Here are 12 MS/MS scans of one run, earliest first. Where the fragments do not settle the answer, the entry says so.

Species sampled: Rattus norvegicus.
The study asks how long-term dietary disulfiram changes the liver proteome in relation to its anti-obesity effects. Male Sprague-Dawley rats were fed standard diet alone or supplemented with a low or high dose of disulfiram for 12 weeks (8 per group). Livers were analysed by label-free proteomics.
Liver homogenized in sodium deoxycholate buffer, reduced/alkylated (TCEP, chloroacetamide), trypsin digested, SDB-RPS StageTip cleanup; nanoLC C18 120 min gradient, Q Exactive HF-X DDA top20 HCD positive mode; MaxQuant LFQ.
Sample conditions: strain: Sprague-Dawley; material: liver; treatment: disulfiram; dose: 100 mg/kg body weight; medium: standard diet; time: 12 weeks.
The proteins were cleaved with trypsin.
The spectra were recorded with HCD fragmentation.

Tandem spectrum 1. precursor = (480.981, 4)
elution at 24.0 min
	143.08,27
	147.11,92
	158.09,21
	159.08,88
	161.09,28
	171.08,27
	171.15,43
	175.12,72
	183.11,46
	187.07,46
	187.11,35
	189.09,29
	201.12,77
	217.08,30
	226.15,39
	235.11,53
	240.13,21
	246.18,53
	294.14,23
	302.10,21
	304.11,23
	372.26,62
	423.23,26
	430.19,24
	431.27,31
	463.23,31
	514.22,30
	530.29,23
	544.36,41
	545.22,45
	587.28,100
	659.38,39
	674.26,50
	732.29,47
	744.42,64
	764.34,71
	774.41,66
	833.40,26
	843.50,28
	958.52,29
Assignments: y1 +K = 147.11, y3 +PK = 372.26, y6 +DEK = 744.42, y7 +V = 843.50, y8 +D = 958.52, y9^2 +T = 530.29, b4 = 430.19, b5 +D = 545.22, b6 +E = 674.26, int. STD = 304.11
Peptide: DGKEDETSTDVDEKPKK
Match probability: 99%
PTMs: none
Backbone bonds with an ion: 9 of 16
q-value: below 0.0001
Protein match: Monocarboxylate transporter 1 (Slc16a1, P53987)
Observed mass: 1919.895 Da
Probably co-isolated: DADDLQKR (2+), giving y1 = 175.12, b2 = 187.07, b3 = 302.10, y3 = 431.27, y4 = 544.36, y5 = 659.38, y6 = 774.41

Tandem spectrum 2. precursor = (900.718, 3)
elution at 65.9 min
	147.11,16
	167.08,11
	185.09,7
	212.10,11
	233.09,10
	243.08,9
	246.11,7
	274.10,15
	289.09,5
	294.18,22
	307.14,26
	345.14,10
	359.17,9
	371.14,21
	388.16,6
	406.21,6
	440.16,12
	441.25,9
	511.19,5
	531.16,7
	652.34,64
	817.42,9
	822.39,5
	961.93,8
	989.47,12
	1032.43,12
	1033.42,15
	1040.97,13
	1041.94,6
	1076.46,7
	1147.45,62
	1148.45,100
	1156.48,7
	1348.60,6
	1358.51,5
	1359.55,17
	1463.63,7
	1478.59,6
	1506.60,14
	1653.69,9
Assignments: y1 +K = 147.11, y2 +C[Carbamidomethyl] = 307.14, y3 +V = 406.21, y8 = 817.42, y10 +GD = 989.47, y13 +AC[Carbamidomethyl]K = 1348.60, y14 +D = 1463.63, y19^2 = 961.93, y21^2 +GT = 1040.97, y22^2 +A = 1076.46, y23^2 +C[Carbamidomethyl] = 1156.48, y21-17^2 = 1032.43, b2-18 = 243.08, b3-18 = 371.14, b4-18 = 531.16, a2 = 233.09, int. GGP = 212.10, int. GTS = 246.11, int. C[Carbamidomethyl]AG = 289.09
Peptide: EMQC[Carbamidomethyl]AGTSDGSIDAC[Carbamidomethyl]KGDSGGPLVC[Carbamidomethyl]K
Match probability: 90%
PTMs: carbamidomethylation on C4, carbamidomethylation on C15 and carbamidomethylation on C25
Backbone bonds with an ion: 11 of 25
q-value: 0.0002
Protein match: Complement factor I (Cfi, Q9WUW3)
Observed mass: 2699.132 Da

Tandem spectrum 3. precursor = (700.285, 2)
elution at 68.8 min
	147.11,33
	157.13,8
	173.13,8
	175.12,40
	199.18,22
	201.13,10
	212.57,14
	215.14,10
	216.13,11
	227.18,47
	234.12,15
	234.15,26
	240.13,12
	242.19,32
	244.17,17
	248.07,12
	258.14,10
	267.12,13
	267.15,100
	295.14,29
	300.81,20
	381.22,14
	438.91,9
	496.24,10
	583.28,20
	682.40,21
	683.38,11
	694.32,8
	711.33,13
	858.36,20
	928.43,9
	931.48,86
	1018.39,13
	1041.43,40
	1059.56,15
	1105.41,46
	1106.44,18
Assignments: y1 +K = 147.11, y2 +S = 234.15, y3 +F = 381.22, y4 +D = 496.24, y5 +S = 583.28, y6 +Q = 711.33, y7 +M[Oxidation] = 858.36, y8 +C[Carbamidomethyl] = 1018.39, b2 +FF = 295.14, y2-18 = 216.13, y6-17 = 694.32, y9-64 = 1041.43, a2 = 267.15, int. SC[Carbamidomethyl] = 248.07
Peptide: FFSC[Carbamidomethyl]M[Oxidation]QSDFSK
Match probability: 99%
PTMs: carbamidomethylation on C4 and oxidation on M5
Backbone bonds with an ion: 9 of 10
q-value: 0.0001
Protein match: NAD-dependent protein deacetylase sirtuin-2 (Sirt2, Q5RJQ4)
Observed mass: 1398.555 Da

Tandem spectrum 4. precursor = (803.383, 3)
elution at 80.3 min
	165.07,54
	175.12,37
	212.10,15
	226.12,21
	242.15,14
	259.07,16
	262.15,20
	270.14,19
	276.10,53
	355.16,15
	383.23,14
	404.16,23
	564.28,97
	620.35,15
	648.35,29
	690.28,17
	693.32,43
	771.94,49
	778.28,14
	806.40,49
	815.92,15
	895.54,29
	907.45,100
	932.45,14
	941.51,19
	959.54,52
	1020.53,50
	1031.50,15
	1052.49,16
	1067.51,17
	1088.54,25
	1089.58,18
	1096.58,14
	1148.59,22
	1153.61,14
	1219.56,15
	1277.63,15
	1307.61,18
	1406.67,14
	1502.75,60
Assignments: y1 +R = 175.12, y4 +PYE = 564.28, y5 +E = 693.32, y6 +L = 806.40, y7 +T = 907.45, y8 +L = 1020.53, y9 +Q = 1148.59, y10 +E = 1277.63, y12 +PQ = 1502.75, y13^2 +K = 815.92, b2 +M[Oxidation]Q = 276.10, b3 +Q = 404.16, b6 +ENM = 778.28, b2-64 = 212.10, b2-17 = 259.07, int. PQ = 226.12, int. QL = 242.15, int. PQE = 355.16
Peptide: M[Oxidation]QQENMKPQEQLTLEPYER
Match probability: 99%
PTMs: oxidation on M1
Backbone bonds with an ion: 12 of 18
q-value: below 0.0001
Protein match: rRNA 2'-O-methyltransferase fibrillarin (Fbl, P22509)
Observed mass: 2407.127 Da

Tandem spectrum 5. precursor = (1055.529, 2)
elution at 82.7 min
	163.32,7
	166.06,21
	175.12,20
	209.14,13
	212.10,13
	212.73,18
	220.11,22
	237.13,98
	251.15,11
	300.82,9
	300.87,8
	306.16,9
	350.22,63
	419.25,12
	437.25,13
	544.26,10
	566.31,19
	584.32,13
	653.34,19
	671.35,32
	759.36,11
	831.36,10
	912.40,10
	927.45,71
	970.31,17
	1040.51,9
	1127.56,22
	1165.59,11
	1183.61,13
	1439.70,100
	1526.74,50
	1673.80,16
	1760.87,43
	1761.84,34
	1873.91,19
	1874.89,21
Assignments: y1 +R = 175.12, y2 +M = 306.16, y4 +TH = 544.26, y6 +SQ = 759.36, y8 +PA = 927.45, y10 +SL = 1127.56, y13 +PSQ = 1439.70, y14 +S = 1526.74, y15 +F = 1673.80, y17 +LS = 1873.91, b2 +VH = 237.13, b3 +L = 350.22, b4 +S = 437.25, b5 +F = 584.32, b6 +S = 671.35, b11 = 1183.61, b4-18 = 419.25, b5-18 = 566.31, b6-18 = 653.34, b11-18 = 1165.59, a2 = 209.14, int. HL = 251.15
Peptide: VHLSFSPSQSLPASQTHMR
Match probability: 99%
PTMs: none
Backbone bonds with an ion: 11 of 18
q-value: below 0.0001
Observed mass: 2109.043 Da

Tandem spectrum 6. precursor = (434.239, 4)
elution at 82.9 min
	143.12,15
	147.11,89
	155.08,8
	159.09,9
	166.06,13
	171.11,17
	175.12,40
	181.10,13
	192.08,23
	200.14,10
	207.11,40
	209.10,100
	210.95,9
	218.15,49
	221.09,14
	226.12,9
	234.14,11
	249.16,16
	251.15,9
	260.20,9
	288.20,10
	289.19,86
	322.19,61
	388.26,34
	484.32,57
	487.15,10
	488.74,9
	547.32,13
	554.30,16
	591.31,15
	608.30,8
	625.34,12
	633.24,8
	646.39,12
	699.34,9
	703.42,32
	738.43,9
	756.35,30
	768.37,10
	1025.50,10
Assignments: y1 +K = 147.11, y2 +A = 218.15, y3 +A = 289.19, y4 +V = 388.26, b2 +AH = 209.10, b3 +L = 322.19, b7 = 768.37, b9^2 +AH = 488.74, y2-18 = 200.14, b12-18^2 = 608.30, int. GL-28 = 143.12, int. GL = 171.11, int. HL = 251.15
Peptide: AHLLADM[Oxidation]AHISGLVAAK
Match probability: 99%
PTMs: oxidation on M7
Backbone bonds with an ion: 8 of 16
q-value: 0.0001
Protein match: Serine hydroxymethyltransferase (Shmt2, A6HQW0)
Observed mass: 1732.927 Da

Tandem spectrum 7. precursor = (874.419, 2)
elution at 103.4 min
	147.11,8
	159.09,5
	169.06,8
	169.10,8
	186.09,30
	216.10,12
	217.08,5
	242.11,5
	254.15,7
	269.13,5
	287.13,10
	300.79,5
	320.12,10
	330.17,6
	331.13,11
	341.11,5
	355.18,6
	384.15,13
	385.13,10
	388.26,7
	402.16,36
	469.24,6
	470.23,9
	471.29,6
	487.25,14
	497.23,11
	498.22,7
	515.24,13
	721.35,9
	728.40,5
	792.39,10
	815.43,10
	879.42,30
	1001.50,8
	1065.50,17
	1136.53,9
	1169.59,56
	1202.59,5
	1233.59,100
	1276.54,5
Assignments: y1 +K = 147.11, y4 +AGL = 388.26, y7 +AM[Oxidation]D = 721.35, y8 +A = 792.39, y9 +S = 879.42, y10 +W = 1065.50, y11 +A = 1136.53, y12 +P = 1233.59, b2 +AN = 186.09, b3 +T = 287.13, b4 +D = 402.16, b5 +L = 515.24, y8-64 = 728.40, y9-64 = 815.43, y10-64 = 1001.50, y12-64 = 1169.59, b2-17 = 169.06, b3-18 = 269.13, b4-18 = 384.15, b4-17 = 385.13, b5-18 = 497.23, b5-17 = 498.22, a5 = 487.25, int. PA = 169.10, int. NT = 216.10, int. TD = 217.08, int. TDL = 330.17, int. NTD = 331.13, int. PAW = 355.18, imm(W) = 159.09
Peptide: ANTDLPAWSAAM[Oxidation]DAGLK
Match probability: 99%
PTMs: oxidation on M12
Backbone bonds with an ion: 11 of 16
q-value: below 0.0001
Protein match: Triokinase/FMN cyclase (Tkfc, Q4KLZ6)
Observed mass: 1746.823 Da

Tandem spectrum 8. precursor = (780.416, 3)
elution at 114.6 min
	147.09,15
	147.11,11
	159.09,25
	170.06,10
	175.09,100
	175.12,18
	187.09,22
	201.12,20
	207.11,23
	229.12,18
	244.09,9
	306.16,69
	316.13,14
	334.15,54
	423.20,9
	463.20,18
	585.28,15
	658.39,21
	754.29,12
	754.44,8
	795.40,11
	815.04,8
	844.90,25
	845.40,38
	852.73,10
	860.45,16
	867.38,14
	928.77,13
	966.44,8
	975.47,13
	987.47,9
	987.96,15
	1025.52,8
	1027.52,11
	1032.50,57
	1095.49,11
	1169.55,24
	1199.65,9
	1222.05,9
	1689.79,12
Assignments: y1 +K = 147.11, y10 = 1199.65, b10 = 1027.52
Peptide: QRVEAAVGESLFQEAHEVVLK
Match probability: 60%
Observed mass: 2338.226 Da

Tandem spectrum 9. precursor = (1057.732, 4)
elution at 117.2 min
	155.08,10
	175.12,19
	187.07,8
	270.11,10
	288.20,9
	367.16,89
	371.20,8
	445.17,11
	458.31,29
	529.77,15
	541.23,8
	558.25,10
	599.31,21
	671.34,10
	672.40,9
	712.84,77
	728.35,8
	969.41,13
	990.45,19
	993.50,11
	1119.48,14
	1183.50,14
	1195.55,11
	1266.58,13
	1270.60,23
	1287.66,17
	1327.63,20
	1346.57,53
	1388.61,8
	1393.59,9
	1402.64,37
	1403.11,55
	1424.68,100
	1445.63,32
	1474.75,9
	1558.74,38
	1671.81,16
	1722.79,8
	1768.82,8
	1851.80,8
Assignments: y1 +R = 175.12, y2 +L = 288.20, y4 +GL = 458.31, y6 +VD = 672.40, y9^2 +PC[Carbamidomethyl]E = 529.77, y11 +PD = 1270.60, y12 +G = 1327.63, y13 +P = 1424.68, y13^2 = 712.84, y17 = 1768.82, b3 +RVD = 371.20, b5 +ID = 599.31, b6 +E = 728.35, b8 +FD = 990.45, b9 +E = 1119.48, b14 = 1722.79, b25^2 = 1402.64, b25-18^2 = 1393.59, int. PG = 155.08, int. GE = 187.07, int. GPD = 270.11, int. PGPD = 367.16
Peptide: RVDIDEFDENKFVDEHEEAAAASGEPGPDPC[Carbamidomethyl]EVDGLLR
Match probability: 90%
PTMs: carbamidomethylation on C31
Backbone bonds with an ion: 15 of 37
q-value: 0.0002
Protein match: Actin-related protein 2/3 complex subunit 5-like protein (Arpc5l, A1L108)
Observed mass: 4226.899 Da

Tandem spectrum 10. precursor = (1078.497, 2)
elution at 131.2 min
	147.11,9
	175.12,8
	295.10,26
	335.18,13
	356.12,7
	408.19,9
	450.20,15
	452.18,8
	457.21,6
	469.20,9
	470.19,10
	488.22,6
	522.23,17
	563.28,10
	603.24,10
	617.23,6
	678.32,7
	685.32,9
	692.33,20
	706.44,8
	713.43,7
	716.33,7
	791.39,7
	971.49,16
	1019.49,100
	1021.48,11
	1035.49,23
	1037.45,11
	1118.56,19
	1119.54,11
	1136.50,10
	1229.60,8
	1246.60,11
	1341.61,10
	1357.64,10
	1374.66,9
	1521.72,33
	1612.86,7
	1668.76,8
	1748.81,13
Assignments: y1 +K = 147.11, y14 = 1341.61, b4 = 488.22, b5 +D = 603.24, b6 +L = 716.33, y11-17 = 1037.45
Peptide: [Gln->pyro-Glu]-QNYVDLVSSLSSSSEASSQGK
Match probability: 85%
PTMs: cyclisation to pyroglutamate on the N-terminus
Backbone bonds with an ion: 5 of 20
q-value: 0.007
Protein match: Enoyl-CoA delta isomerase 2 (Eci2, Q5XIC0)
Observed mass: 2154.979 Da

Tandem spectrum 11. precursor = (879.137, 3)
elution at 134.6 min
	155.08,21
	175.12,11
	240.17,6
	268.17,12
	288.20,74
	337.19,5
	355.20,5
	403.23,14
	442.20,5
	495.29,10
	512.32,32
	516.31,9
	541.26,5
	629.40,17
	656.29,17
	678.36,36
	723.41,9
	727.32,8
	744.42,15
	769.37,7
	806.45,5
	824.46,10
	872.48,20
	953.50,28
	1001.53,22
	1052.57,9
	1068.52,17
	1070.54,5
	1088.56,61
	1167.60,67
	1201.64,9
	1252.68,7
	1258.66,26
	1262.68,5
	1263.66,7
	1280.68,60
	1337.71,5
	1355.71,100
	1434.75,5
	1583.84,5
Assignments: y1 +R = 175.12, y2 +L = 288.20, y3 +D = 403.23, y4 +L = 516.31, y5 +L = 629.40, y6 +D = 744.42, y7 +Q = 872.48, y8 +E = 1001.53, y9 +S = 1088.56, y10 +L = 1201.64, y11 +G = 1258.66, y12 +P = 1355.71, y12^2 = 678.36, y14 +DL = 1583.84, b5 = 512.32, b7 +PN = 723.41, b8 +T = 824.46, b9 +E = 953.50, b10 +V = 1052.57, b11 +D = 1167.60, b12 +L = 1280.68, b14 +PG = 1434.75, y9-18 = 1070.54, y12-18 = 1337.71, b3-17 = 268.17, b5-17 = 495.29, b8-18 = 806.45, b12-18 = 1262.68, b12-17 = 1263.66, a12 = 1252.68, int. PG = 155.08, int. PGLS = 355.20, int. PNTE = 442.20, int. PNTEV = 541.26, int. PNTEVD = 656.29
Peptide: KGVNLPNTEVDLPGLSEQDLLDLR
Match probability: 99%
PTMs: none
Backbone bonds with an ion: 18 of 23
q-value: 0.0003
Protein match: Pyruvate kinase PKLR (Pklr, P12928)
Observed mass: 2634.389 Da

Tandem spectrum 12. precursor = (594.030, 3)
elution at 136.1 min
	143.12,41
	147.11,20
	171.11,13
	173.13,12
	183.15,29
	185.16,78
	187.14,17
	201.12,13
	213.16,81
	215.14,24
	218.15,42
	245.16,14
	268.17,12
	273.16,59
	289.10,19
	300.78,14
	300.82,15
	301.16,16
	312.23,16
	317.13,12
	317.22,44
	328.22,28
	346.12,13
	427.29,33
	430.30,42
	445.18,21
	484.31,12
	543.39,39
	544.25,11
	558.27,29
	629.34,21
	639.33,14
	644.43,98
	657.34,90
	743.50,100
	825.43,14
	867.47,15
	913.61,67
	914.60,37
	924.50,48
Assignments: y1 +K = 147.11, y2 +A = 218.15, y3 +V = 317.22, y4 +L = 430.30, y5 +L = 543.39, y6 +T = 644.43, y7 +V = 743.50, y9 +GI = 913.61, b2 +VL = 213.16, b3 +V = 312.23, b7 = 657.34, b9 +PI = 867.47, b10 +G = 924.50, y2-17 = 201.12, b7-18 = 639.33, a2 = 185.16, a7 = 629.34, int. IG-28 = 143.12, int. IG = 171.11, int. TL-28 = 187.14, int. TL = 215.14, int. GPI = 268.17, int. C[Carbamidomethyl]GA = 289.10, int. VC[Carbamidomethyl]G = 317.13, int. TLL = 328.22, int. C[Carbamidomethyl]GAG = 346.12, int. IVTL = 427.29
Peptide: VLVC[Carbamidomethyl]GAGPIGIVTLLVAK
Match probability: 99%
PTMs: carbamidomethylation on C4
Backbone bonds with an ion: 12 of 17
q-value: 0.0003
Protein match: Sorbitol dehydrogenase (Sord, P27867)
Observed mass: 1779.068 Da